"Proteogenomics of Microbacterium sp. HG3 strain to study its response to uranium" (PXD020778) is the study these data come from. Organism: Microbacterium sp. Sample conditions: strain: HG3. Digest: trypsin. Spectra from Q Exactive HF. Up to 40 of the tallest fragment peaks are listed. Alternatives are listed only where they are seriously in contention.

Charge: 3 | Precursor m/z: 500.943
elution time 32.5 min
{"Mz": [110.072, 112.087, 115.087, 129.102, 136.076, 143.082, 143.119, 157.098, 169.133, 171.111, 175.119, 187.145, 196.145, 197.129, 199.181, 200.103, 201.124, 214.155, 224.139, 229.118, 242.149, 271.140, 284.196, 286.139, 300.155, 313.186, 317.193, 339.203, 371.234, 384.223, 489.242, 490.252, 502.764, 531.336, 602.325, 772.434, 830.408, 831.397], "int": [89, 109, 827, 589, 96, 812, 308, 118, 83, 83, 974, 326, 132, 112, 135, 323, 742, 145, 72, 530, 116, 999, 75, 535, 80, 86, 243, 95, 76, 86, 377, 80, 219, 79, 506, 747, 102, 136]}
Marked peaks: {"175.119": "y_1 +R", "531.336": "y_4 +TVR", "502.764": "y_9++", "143.082": "b_2 +AA", "271.140": "b_3 +Q", "384.223": "b_4 +L", "830.408": "y_7-H2O", "831.397": "y_7-NH3", "115.087": "a_2", "284.196": "internal-LLG", "313.186": "internal-AQL", "112.087": "R-NH3 immonium"}
Putative peptide: AAQLLGVSDDTVRR
Estimated probability: 90%
Modified residues: none
Molecular formula: C62H109N21O22
Monoisotopic mass: 1499.8056 Da
Backbone bonds with an ion: 6 of 13
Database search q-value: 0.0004
Precursor neutral mass: 1499.807 Da
Order not fixed by the main ion series: G6-D10, T11-R13